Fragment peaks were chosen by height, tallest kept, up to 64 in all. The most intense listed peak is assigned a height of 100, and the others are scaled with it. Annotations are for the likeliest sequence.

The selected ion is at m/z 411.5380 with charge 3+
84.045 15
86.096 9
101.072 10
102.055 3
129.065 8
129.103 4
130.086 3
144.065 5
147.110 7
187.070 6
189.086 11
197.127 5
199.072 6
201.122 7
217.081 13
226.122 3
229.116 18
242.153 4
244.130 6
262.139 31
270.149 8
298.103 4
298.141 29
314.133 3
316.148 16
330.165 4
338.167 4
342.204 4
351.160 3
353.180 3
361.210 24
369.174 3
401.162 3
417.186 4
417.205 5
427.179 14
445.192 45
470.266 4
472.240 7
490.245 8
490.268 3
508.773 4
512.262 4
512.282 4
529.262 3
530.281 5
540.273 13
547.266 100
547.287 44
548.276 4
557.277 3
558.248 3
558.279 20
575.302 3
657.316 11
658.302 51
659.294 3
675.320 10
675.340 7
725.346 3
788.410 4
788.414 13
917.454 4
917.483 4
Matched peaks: y1 147.11 | y2 262.14 | y3 361.21 | y4 490.25 | y5 547.27 | y6 675.34 | y6^2+ 338.17 | y7 788.41 | y8 917.45 | y9^2+ 508.77 | b2 217.08 | b3 316.15 | b4 445.19 | b5 558.28 | y1-H2O 129.10 | y1-NH3 130.09 | y2-H2O 244.13 | y4-H2O 472.24 | y5-H2O 529.26 | y6-H2O 657.32 | y6-NH3 658.30 | b2-H2O 199.07 | b3-H2O 298.14 | b4-H2O 427.18 | b5-H2O 540.27 | b7-H2O 725.35 | a2 189.09 | a5 530.28 | GE internal 187.07 | TV internal 201.12 | VE internal 229.12 | TVE internal 330.17 | VEI internal 342.20 | GEVD internal 401.16 | immonium E-H2O 84.05 | immonium L/I 86.10 | immonium Q 101.07 | immonium E 102.06
Putative peptide: DTVEIQGEVDK
Estimated probability: 99%
Modifications: none | Molecular formula: C51H85N13O22 | Monoisotopic mass: 1231.5932 Da | Mass error: -0.8 ppm | Intensity explained: 78% | Bonds covered: 9 of 10 | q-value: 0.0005 | Protein match: Protein YgiW (ygiW, P0ADU6) | Protein's organism: Escherichia coli | Neutral mass: 1231.592 Da | Residues whose order the peaks leave open: D1-T2

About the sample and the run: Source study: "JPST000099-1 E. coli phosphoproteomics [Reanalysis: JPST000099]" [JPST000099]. The sample was sourced from Escherichia coli. The peptides result from digestion with trypsin. The mass spectrometer was TripleTOF 5600.